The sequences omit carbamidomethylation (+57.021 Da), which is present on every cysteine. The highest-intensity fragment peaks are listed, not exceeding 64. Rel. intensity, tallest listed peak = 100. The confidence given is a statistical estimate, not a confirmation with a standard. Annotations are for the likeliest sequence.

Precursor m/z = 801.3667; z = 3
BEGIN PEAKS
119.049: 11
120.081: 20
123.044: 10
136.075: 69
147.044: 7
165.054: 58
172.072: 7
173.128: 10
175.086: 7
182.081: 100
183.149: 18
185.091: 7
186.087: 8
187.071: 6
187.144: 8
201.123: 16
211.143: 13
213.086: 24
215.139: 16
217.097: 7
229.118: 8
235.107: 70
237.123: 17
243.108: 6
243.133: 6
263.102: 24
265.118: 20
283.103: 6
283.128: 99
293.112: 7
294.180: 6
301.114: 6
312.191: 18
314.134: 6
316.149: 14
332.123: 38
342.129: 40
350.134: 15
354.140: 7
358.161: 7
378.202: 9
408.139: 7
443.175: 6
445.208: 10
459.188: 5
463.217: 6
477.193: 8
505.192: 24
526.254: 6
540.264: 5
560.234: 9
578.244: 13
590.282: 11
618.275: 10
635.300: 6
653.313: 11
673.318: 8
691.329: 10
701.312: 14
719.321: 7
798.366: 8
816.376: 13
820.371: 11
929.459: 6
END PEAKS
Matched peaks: 182.081 (y1), 283.128 (y2), 235.107 (a2), 136.075 (imm. Y), 342.129 (PDE internal), 332.123 (b3-18), 263.102 (b2), 213.086 (PD internal), 505.192 (PDEY internal), 120.081 (imm. F), 265.118 (y2-18), 183.149 (PL-28 internal), 312.191 (PLT internal), 201.123 (SL internal), 215.139 (LT internal), 350.134 (b3), 316.149 (SLD internal), 211.143 (PL internal), 578.244 (b5), 653.313 (PLTPDE internal), 820.371 (b7), 173.128 (SL-28 internal), 445.208 (b4-18), 618.275 (PDEYL internal), 691.329 (b6), 560.234 (b5-18), 378.202 (y3-18), 673.318 (b6-18), 229.118 (LD internal), 187.144 (LT-28 internal), 186.087 (GQ internal), 358.161 (DLE internal), 293.112 (EY internal), 408.139 (DEY internal), 185.091 (PD-28 internal), 719.321 (PDEYLT internal), 294.180 (PLT-18 internal), 301.114 (DGQ internal), 463.217 (b4), 243.133 (LE internal), 443.175 (TPDE internal), 314.134 (TPD internal), 187.071 (AD internal)
Possible peptides:
- DFSLDLEADGQPLTPDEYLTY, 90%
Mods: none
Theoretical neutral mass: 2401.0849 Da
Error: -2.8 ppm
Matched intensity: 79%
Organism: Homo sapiens
Residues the ladder does not order: D1-F2, A8-L19

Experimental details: Species of origin: Homo sapiens. The peptide ions were fragmented by HCD.